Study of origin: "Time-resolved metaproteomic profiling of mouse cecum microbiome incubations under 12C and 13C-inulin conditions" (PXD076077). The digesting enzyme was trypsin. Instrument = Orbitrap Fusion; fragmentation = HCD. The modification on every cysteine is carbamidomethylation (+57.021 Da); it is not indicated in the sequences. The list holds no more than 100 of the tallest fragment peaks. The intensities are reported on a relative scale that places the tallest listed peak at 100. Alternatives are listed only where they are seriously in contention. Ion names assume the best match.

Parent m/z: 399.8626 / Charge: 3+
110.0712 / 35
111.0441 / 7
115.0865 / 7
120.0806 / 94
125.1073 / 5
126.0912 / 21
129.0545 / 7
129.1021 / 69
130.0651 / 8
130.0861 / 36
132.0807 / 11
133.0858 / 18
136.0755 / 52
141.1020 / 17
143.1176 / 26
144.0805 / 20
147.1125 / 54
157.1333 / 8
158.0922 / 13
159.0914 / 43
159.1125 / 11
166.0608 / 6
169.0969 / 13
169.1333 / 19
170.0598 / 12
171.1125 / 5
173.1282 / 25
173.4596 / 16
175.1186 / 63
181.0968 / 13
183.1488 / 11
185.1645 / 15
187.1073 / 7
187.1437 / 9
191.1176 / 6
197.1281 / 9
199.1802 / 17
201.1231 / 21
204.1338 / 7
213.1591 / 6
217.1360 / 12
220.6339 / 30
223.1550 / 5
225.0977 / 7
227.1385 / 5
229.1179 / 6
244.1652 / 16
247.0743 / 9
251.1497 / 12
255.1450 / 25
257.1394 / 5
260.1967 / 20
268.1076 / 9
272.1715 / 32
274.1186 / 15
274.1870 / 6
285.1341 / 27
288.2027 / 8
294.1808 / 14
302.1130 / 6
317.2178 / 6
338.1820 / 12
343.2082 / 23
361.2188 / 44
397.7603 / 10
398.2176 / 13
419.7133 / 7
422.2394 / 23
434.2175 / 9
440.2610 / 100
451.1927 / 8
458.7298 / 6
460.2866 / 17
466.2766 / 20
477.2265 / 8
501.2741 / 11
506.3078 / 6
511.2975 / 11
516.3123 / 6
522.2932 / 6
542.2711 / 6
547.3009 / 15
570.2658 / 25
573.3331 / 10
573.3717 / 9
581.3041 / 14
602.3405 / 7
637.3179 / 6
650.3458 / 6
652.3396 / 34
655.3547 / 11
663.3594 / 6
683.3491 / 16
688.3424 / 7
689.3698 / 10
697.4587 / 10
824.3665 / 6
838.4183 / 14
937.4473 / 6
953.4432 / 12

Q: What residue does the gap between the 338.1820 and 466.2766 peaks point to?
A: The two peaks differ by 128.0946; this matches lysine (K), residue mass 128.0950.

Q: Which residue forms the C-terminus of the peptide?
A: Arginine, written R.

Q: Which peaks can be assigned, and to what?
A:
ion	m/z
immonium Y	136.0755
y1-NH3	158.0922
immonium W	159.0914
y1	175.1186
a2	217.1360
y2	338.1820
y6^2	419.7133
y3	466.2766
y7^2	477.2265
y4	581.3041
y5	652.3396
y6	838.4183
y7	953.4432

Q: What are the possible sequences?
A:
- IMDWADKYR (prob. 0.95)

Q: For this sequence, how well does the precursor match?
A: The theoretical m/z is 399.8622, which gives an error of +1.0 ppm.

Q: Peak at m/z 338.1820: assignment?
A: m/z 338.1820 = y2; the last 2 residues (YR), charge 1+.